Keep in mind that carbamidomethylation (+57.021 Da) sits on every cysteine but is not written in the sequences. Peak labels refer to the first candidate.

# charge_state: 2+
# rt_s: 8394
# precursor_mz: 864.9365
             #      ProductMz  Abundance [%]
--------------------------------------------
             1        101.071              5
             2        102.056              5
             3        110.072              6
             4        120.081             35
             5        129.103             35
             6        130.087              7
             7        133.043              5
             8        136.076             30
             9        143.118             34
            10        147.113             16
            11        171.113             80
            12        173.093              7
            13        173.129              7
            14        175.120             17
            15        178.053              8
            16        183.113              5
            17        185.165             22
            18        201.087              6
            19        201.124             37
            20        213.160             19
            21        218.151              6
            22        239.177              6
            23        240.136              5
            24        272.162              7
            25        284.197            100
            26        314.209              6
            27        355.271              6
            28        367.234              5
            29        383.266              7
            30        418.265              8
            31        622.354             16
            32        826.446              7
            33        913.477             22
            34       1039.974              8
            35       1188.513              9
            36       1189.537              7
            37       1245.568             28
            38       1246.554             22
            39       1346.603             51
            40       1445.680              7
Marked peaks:
ion	m/z
immonium F	120.081
y1-H2O	129.103
y1-NH3	130.087
immonium C(cam)	133.043
a2	143.118
y1	147.113
b2	171.113
internal VL-CO	185.165
y2-NH3	201.124
internal VL	213.160
y2	218.151
internal SLA	272.162
b3	284.197
y3-NH3	314.209
a4	355.271
b4	383.266
y4	418.265
y6	622.354
y8	826.446
y9	913.477
y12	1245.568
y13	1346.603
y14	1445.680
Leading candidate: AVLVTGCDSGFGFSLAK, 99%
Elemental formula: C77H121N19O24S | Error: +1.8 ppm | Explained intensity: 78% | From protein: D-beta-hydroxybutyrate dehydrogenase, mitochondrial (BDH1, Q02338) | Location: 57-73 | Taxon: Homo sapiens | Order taken from the database: A1-V2, G6-D8, G10-F11, G12-F13, S14-L15

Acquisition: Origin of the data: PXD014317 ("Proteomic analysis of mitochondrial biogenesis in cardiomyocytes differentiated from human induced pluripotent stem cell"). Organisms in this study: Homo sapiens and Mus musculus. Sample conditions: material: iPSC-derived cardiomyocytes; time: day 39 of differentiation; extract: mitochondria-enriched protein extract. Proteolytic enzyme: trypsin. Tandem mass spectra were obtained on Q Exactive.